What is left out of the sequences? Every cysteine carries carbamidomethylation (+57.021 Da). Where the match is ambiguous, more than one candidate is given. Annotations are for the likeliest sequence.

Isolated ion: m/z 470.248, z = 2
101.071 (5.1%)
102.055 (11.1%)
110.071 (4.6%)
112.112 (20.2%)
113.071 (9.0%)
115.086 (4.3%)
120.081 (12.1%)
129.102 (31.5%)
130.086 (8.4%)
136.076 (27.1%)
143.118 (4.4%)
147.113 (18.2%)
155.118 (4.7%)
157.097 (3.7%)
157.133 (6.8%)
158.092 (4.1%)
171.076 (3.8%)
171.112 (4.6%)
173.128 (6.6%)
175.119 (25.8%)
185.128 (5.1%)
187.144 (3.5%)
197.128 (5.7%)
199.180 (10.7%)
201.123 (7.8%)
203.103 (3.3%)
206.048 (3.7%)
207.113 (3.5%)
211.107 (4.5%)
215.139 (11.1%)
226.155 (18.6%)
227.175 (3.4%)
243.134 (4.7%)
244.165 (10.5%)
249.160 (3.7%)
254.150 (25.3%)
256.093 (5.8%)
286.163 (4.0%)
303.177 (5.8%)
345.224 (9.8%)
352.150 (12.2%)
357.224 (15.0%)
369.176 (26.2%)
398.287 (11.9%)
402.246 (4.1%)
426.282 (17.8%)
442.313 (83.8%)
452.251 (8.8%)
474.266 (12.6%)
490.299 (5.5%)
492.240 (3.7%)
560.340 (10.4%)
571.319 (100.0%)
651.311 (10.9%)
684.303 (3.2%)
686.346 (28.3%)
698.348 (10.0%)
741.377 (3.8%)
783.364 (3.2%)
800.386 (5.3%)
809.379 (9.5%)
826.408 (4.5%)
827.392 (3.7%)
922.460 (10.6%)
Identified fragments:
175.119: y_1
345.224: y_3
474.266: y_4
571.319: y_5
286.163: y_5++
686.346: y_6
800.386: y_7
254.150: b_2
369.176: b_3
158.092: y_1-NH3
783.364: y_7-NH3
352.150: b_3-NH3
112.112: a_1
226.155: a_2
102.055: immonium E
Candidates, best first:
  [+26.0157]-LNDPEAVR: 80%
Precursor neutral mass: 938.481 Da

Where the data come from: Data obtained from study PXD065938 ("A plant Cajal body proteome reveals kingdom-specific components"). The sample was obtained from Nicotiana benthamiana. Sample details: material: leaf nuclear fractions and isolated Cajal bodies; extract: fluorescence-activated sorted nuclei and particles, crosslink reversed; method: label-free, Orbitrap Exploris 480, top20 HCD; pooled peak list. Digested with trypsin. The software merged each recognised isotope cluster into one peak at charge 1.